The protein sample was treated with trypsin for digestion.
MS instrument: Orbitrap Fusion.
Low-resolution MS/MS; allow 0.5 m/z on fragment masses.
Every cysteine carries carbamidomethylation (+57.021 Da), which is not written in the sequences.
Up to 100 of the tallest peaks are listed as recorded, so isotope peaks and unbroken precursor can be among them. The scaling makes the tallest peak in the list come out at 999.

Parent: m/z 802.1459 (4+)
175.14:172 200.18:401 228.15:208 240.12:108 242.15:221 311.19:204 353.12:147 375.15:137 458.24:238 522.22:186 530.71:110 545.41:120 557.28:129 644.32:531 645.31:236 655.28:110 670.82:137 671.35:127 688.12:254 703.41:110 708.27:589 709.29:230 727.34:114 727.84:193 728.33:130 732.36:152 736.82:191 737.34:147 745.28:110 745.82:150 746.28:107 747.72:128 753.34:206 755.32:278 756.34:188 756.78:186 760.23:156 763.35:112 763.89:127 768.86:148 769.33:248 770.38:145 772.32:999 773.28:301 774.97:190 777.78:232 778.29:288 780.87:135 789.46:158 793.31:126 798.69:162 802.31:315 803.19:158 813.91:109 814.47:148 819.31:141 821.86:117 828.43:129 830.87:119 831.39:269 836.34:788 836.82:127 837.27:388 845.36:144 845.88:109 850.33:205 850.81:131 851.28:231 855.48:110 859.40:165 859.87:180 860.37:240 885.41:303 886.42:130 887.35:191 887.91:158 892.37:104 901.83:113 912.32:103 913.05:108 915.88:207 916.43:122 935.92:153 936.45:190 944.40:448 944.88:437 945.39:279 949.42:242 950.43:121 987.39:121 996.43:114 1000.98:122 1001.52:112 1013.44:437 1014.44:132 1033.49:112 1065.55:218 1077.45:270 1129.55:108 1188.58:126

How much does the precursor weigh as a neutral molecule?
From (m/z − 1.00728) × 4 we get 3204.554 Da.

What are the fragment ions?
* 175.14 = y1 +R
* 375.15 = y3 +AE
* 522.22 = y4 +M[Oxidation]
* 708.27 = y5 +W
* 836.34 = y6 +Q
* 949.42 = y7 +I
* 1077.45 = y8 +Q
* 228.15 = b2 +NL
* 670.82 = b11++
* 727.34 = b12++ +L
* 777.78 = b13++ +T
* 859.40 = b14++ +Y
* 915.88 = b15++ +L
* 944.40 = b16++ +G
* 1000.98 = b17++ +L
* 772.32 = b7-H2O
* 200.18 = a2
* 709.29 = y5 M+1
* 773.28 = b7-H2O M+1
* 950.43 = y7 M+1

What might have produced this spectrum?
NLTYGQIM[Oxidation]HEHLTYLGLQQIQWM[Oxidation]AER, probability 99%

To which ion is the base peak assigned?
The identity of the m/z 772.32 peak is b7-H2O: the first 7 residues (NLTYGQI), charge 1+ after loss of water.

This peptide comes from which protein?
C-methyltransferase (Tery_2265, Q112T1), residues 217 to 242.